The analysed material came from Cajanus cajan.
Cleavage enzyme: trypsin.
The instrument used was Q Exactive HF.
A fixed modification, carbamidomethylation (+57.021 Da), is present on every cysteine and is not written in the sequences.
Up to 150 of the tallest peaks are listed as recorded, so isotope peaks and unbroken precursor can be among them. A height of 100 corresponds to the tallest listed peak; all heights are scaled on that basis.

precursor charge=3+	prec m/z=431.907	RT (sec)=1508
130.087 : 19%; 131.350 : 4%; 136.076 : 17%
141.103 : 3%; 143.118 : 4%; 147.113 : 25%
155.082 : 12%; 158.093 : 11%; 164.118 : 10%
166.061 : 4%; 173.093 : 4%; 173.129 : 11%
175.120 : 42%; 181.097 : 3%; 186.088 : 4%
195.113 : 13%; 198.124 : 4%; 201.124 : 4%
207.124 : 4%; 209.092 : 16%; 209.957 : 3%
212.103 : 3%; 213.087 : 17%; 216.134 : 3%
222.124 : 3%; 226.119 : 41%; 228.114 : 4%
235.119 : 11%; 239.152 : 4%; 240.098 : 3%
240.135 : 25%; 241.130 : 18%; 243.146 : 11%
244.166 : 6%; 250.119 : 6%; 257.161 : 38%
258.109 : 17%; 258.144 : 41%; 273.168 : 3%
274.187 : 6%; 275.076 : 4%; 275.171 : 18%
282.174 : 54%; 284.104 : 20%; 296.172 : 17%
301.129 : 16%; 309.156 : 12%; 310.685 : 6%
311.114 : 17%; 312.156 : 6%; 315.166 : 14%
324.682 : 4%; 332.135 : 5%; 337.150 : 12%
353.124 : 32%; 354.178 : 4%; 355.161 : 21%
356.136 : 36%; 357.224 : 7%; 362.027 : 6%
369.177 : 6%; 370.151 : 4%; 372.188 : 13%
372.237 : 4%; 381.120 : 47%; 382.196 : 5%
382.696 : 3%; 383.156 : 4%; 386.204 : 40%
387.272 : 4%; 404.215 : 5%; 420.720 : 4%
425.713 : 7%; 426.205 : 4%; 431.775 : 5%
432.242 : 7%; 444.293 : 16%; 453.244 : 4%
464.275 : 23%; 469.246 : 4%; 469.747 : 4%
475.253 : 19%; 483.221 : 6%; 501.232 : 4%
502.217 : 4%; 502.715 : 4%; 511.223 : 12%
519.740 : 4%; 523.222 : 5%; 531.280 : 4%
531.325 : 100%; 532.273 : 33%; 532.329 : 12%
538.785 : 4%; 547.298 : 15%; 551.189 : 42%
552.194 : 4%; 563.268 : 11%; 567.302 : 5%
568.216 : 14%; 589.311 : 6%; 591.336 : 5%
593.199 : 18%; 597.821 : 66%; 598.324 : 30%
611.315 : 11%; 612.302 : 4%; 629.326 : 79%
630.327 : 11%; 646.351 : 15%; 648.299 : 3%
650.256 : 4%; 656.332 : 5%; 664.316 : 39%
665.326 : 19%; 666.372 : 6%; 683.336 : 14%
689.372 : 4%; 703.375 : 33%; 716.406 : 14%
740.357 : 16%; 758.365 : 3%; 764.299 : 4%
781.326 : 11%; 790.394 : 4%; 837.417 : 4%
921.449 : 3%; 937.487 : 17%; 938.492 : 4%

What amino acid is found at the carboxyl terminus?
R, that is, arginine.

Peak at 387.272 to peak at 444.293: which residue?
Observed difference: 57.021. Matching residue: glycine (G). Residue mass: 57.021.

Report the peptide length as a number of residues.
Peptide length = 12 residues.

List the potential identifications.
#1 VTRPHGN[Deamidated]SGIVR - 99%

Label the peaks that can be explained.
175.12 [y1] | 274.19 [y2] | 387.27 [y3] | 444.29 [y4] | 531.33 [y5] | 646.35 [y6] | 703.38 [y7] | 420.72 [y8²⁺] | 937.49 [y9] | 469.25 [y9²⁺] | 547.30 [y10²⁺] | 597.82 [y11²⁺] | 201.12 [b2] | 357.22 [b3] | 591.34 [b5] | 296.17 [b5²⁺] | 324.68 [b6²⁺] | 382.20 [b7²⁺] | 425.71 [b8²⁺] | 158.09 [y1-NH3] | 257.16 [y2-NH3] | 629.33 [y6-NH3] | 315.17 [y6-NH3²⁺] | 538.79 [y10-NH3²⁺] | 589.31 [y11-NH3²⁺] | 173.13 [a2] | 240.14 [int. SGI-H2O] | 258.14 [int. SGI] | 382.70 [b7²⁺+i] | 469.75 [y9²⁺+i] | 532.33 [y5+i] | 598.32 [y11²⁺+i] | 630.33 [y6-NH3+i] | 938.49 [y9+i]

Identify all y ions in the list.
y1, y2, y3, y4, y5, y6, y7, y8, y9, y10 and y11.